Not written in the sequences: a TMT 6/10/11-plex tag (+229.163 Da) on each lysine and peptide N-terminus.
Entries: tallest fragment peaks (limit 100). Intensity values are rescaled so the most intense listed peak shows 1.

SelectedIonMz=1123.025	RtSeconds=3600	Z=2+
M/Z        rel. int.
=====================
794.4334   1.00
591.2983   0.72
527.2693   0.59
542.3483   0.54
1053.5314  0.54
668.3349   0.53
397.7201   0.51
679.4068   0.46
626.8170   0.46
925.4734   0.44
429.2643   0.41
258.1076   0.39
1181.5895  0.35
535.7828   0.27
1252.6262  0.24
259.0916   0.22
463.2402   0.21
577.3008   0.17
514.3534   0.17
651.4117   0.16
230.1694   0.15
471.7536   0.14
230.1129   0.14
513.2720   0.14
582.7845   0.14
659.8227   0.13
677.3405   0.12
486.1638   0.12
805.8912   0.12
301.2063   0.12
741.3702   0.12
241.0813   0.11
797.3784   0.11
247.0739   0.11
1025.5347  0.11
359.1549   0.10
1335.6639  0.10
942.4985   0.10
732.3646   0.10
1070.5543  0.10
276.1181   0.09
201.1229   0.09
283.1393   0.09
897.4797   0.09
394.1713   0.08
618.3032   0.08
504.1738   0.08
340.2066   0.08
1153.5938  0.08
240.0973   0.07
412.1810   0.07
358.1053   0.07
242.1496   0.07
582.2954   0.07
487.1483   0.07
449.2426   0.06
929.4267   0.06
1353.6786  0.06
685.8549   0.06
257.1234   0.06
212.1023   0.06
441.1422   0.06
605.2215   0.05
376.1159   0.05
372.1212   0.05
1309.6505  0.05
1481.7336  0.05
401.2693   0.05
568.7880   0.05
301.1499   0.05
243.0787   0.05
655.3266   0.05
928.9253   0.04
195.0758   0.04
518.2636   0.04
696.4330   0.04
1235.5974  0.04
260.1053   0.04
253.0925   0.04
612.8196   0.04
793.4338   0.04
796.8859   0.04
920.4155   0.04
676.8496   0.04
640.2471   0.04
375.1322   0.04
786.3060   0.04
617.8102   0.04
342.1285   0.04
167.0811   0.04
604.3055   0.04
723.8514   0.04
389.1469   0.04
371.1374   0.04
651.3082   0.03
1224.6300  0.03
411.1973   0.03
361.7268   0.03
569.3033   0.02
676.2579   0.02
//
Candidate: AQLHDMQQATQEMDIQE (near certain, 99%)
PTMs: only the fixed ones
Monoisotopic mass: 2244.0354 Da
Matched intensity: 70%
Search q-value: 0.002
Protein match: Rab proteins geranylgeranyltransferase component A (Rep, Q9V8W3)
Location: 495-511
Protein's organism: Drosophila melanogaster
Peak assignments: internal TQ-18 212.1023; internal TQ 230.1129; tag ion 230.1694; internal QL 242.1496; internal DM 247.0739; internal HD 253.0925; internal QQ 257.1234; y2-18 258.1076; y2-17 259.0916; internal MQ 260.1053; y2 276.1181; internal QAT-18 283.1393; internal QAT 301.1499; b1 301.2063; internal EMD-18 358.1053; internal TQE 359.1549; internal QEM-18 371.1374; internal DMQ 375.1322; internal EMD 376.1159; internal QEM 389.1469; a2 401.2693; b2 429.2643; internal QEMD 504.1738; a3 514.3534; b3 542.3483; b8-18(2+) 582.2954; b8-17(2+) 582.7845; b8(2+) 591.2983; b9-18(2+) 617.8102; b9-17(2+) 618.3032; b9(2+) 626.8170; a4 651.4117; b10-18(2+) 668.3349; b10(2+) 677.3405; b4 679.4068; b11-18(2+) 732.3646; b11(2+) 741.3702; b5 794.4334; b12-18(2+) 796.8859; b12-17(2+) 797.3784; b12(2+) 805.8912; a6 897.4797; b14-17(2+) 920.4155; b6 925.4734; b14(2+) 928.9253; b14(2+) iso1 929.4267; a7 1025.5347; b7 1053.5314; a8 1153.5938; b8 1181.5895; a9 1224.6300; b9-17 1235.5974; b9 1252.6262; b10-18 1335.6639; b10 1353.6786; b11 1481.7336

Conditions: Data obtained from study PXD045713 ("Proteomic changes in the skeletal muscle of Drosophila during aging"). Sample origin: Drosophila melanogaster. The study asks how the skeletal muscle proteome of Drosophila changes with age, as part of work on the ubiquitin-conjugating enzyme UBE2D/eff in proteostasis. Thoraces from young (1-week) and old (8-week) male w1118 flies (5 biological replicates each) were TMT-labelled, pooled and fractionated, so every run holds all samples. Experimental condition: run type: fraction series; strain: w1118; material: thorax (skeletal muscle), male; mixed conditions: age 1 week and 8 weeks; fraction: 3. Protein digestion was performed with trypsin. Instrument and fragmentation method: Orbitrap Fusion, HCD.